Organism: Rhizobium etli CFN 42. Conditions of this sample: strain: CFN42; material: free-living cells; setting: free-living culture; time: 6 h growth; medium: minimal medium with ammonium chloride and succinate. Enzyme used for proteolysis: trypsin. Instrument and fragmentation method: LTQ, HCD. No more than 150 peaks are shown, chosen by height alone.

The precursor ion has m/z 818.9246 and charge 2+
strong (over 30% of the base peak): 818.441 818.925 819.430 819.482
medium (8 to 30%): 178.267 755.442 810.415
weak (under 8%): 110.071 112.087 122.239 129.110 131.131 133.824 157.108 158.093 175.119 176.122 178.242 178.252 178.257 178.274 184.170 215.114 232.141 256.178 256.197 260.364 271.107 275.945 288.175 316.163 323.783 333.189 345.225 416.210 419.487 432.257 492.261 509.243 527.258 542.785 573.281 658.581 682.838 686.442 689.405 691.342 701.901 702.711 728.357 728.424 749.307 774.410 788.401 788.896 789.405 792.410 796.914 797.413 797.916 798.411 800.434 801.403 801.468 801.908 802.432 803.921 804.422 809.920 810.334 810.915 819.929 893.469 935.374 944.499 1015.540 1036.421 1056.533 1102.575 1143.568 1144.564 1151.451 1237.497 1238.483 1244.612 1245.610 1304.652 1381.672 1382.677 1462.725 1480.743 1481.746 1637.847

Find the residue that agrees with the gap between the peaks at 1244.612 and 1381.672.
The step is 137.060; histidine (H) has residue mass 137.059 and matches it.

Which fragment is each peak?
imm. H = 110.071; imm. R-NH3 = 112.087; y1-H2O = 157.108; y1-NH3 = 158.093; y1 = 175.119; y1 isotope = 176.122; y2-NH3 = 215.114; y2 = 232.141; b2 = 256.178; y3-NH3 = 316.163; y3 = 333.189; b7++ = 416.210; b10-H2O++ = 542.785; y13++ = 691.342; y8-NH3 = 789.405; precursor-H2O++ = 809.920; precursor-NH3++ = 810.415; precursor-NH3++ isotope = 810.915; precursor++ = 818.925; precursor++ isotope = 819.430; precursor++ 2nd isotope = 819.929; y9 = 893.469; b8 = 944.499; b9 = 1015.540; y10 = 1056.533; b10 = 1102.575; y11 = 1143.568; y11 isotope = 1144.564; y12 = 1244.612; y12 isotope = 1245.610; b12 = 1304.652; y13 = 1381.672; y13 isotope = 1382.677; b14 = 1462.725; y14 = 1480.743; y14 isotope = 1481.746

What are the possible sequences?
{"RVHTSYSLASTTTGR": 0.99}

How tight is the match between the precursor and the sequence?
That is an error of +1.1 ppm, since the calculated m/z is 818.9237.

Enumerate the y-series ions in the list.
y1, y2, y3, y9, y10, y11, y12, y13 and y14.

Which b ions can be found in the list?
b2, b7, b8, b9, b10, b12 and b14.

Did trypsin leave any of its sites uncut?
1, namely after R1.